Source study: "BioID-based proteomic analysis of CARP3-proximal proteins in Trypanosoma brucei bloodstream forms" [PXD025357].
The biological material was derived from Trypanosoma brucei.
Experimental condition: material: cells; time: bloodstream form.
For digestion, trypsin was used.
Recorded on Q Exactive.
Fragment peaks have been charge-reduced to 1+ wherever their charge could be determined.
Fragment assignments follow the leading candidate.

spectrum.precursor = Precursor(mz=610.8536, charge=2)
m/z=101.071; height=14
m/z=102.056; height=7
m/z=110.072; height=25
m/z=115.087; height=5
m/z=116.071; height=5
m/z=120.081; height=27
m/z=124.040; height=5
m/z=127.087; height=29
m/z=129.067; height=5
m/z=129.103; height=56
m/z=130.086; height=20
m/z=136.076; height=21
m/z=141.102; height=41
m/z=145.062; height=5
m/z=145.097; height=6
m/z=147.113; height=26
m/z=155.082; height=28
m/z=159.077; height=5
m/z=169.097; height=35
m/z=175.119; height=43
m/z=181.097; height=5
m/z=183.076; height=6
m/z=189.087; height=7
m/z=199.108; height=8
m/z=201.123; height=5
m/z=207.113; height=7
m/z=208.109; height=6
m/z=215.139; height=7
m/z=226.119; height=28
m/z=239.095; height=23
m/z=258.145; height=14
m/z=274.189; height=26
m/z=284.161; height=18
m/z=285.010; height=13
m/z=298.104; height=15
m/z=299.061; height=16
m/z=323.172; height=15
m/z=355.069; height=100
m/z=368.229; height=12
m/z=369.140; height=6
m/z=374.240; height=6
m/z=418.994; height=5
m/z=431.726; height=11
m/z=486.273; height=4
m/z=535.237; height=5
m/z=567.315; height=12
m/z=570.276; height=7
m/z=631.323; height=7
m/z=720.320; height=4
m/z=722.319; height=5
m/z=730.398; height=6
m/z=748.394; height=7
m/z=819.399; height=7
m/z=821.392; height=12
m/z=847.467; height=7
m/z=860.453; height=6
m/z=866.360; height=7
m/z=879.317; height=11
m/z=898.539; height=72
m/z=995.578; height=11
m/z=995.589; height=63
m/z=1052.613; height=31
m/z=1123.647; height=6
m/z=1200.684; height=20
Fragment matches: y_9 898.539, y_10 995.589, y_1-H2O 129.103, a_2 141.102, b_2 169.097, y_11 1052.613, b_3 226.119, y_1 147.113, y_1-NH3 130.086, b_4 323.172, y_2-NH3 258.145, imm. Q 101.071, b_10 847.467, b_8-H2O 631.323, b_9 748.394, y_3 374.240, y_12 1123.647, b_3-H2O 208.109
Candidates:
1. PAGPPGATVVVQK - 0.99
Error: +0.1 ppm; Intensity explained: 42%; Bond coverage: 7 of 12; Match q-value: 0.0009; From protein: Translation initiation factor beta propellor-like domain-containing protein (Tb05.6E7.90, Q57UC1); Residues: 511-523; Organism: Trypanosoma brucei; Neutral mass: 1219.693 Da